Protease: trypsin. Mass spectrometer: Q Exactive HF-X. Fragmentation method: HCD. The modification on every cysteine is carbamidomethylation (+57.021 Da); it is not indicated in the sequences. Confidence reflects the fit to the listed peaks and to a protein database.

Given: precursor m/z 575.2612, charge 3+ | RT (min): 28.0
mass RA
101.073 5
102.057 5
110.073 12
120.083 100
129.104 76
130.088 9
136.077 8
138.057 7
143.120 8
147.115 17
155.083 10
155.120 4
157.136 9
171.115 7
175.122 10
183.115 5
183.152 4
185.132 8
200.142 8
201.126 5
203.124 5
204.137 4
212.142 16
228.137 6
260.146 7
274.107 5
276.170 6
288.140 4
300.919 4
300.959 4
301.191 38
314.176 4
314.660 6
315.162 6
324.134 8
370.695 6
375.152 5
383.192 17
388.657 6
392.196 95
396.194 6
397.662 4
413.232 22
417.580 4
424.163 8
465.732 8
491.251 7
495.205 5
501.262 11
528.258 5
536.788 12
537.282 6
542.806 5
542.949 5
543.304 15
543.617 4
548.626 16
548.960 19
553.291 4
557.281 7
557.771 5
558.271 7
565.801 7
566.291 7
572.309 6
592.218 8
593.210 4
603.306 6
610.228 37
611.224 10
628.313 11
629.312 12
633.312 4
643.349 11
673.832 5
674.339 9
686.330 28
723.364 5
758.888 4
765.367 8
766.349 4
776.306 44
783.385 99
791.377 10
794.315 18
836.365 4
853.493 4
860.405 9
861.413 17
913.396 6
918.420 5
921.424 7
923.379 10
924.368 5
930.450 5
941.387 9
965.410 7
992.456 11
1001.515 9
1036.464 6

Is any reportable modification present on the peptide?
No modification to report.

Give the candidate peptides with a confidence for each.
ADHGNDPSFPGTDHTR
Confidence: very strong, 99%
Next best: -

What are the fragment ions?
120.083 F immonium, 783.385 y7, 392.196 y7^2, 776.306 b8-18, 610.228 b6, 686.330 y6, 413.232 y3, 794.315 b8, 383.192 y7-18^2, 629.312 y5, 110.073 H immonium, 175.122 y1, 923.379 b9-18, 155.083 int. PG, 941.387 b9, 765.367 y7-18, 592.218 b6-18, 465.732 y8^2, 324.134 b3, 424.163 int. DHGN, 558.271 y10^2 13C, 388.657 b8-18^2, 913.396 a9, 276.170 y2, 557.771 y10^2, 528.258 y4, 930.450 y8, 924.368 b9-17, 274.107 int. GTD, 495.205 b5, 397.662 b8^2

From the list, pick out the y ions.
y1, y2, y3, y4, y5, y6, y7, y8 and y10.